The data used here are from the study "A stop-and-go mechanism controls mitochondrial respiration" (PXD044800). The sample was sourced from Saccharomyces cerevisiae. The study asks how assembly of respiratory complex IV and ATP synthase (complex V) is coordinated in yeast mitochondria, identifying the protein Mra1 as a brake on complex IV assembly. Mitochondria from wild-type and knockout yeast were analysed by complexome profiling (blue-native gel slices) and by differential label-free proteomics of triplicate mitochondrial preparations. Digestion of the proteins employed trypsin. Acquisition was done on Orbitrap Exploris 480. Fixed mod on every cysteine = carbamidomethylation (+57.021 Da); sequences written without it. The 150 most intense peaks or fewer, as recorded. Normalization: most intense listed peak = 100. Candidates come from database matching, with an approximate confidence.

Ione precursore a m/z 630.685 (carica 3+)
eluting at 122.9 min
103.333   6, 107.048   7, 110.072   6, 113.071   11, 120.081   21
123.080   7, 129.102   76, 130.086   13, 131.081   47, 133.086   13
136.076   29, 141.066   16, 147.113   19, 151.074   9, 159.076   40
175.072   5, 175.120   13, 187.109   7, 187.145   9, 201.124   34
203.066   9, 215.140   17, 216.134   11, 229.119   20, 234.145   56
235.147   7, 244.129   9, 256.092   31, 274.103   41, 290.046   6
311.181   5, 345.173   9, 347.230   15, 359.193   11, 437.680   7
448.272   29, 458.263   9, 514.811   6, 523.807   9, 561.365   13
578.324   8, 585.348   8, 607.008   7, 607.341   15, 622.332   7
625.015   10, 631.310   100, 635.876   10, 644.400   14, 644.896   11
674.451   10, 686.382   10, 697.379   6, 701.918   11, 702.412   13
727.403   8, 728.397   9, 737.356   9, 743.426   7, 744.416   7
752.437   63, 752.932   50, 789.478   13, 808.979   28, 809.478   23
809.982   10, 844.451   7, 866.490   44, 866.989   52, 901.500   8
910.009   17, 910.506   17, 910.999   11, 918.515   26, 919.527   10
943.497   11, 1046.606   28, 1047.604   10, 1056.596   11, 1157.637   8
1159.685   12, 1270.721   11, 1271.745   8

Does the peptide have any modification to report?
No modification to report.

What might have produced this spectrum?
ASDITDKLKEDILTISK, probability 99%

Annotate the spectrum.
129.102 y1-H2O | 130.086 y1-NH3 | 131.081 a2 | 141.066 b2-H2O | 147.113 y1 | 159.076 b2 | 175.072 int. SD-CO | 187.145 int. IT-CO | 201.124 int. IS | 203.066 int. SD | 215.140 int. IT | 216.134 y2-H2O | 229.119 int. DI | 234.145 y2 | 235.147 y2 iso1 | 244.129 int. DK | 256.092 b3-H2O | 274.103 b3 | 347.230 y3 | 448.272 y4 | 458.263 int. ITDK | 514.811 y9-H2O 2+ | 523.807 y9 2+ | 561.365 y5 | 607.008 y16 3+ | 625.015 parent-NH3 3+ | 635.876 y11-NH3 2+ | 644.400 y11 2+ | 644.896 y11 2+ iso1 | 674.451 y6 | 701.918 y12 2+ | 743.426 y13-H2O 2+ | 752.437 y13 2+ | 752.932 y13 2+ iso1 | 789.478 y7 | 808.979 y14 2+ | 809.478 y14 2+ iso1 | 809.982 y14 2+ iso2 | 844.451 b8 | 866.490 y15 2+ | 866.989 y15 2+ iso1 | 901.500 y8-NH3 | 910.009 y16 2+ | 910.506 y16 2+ iso1 | 918.515 y8 | 1046.606 y9 | 1047.604 y9 iso1 | 1159.685 y10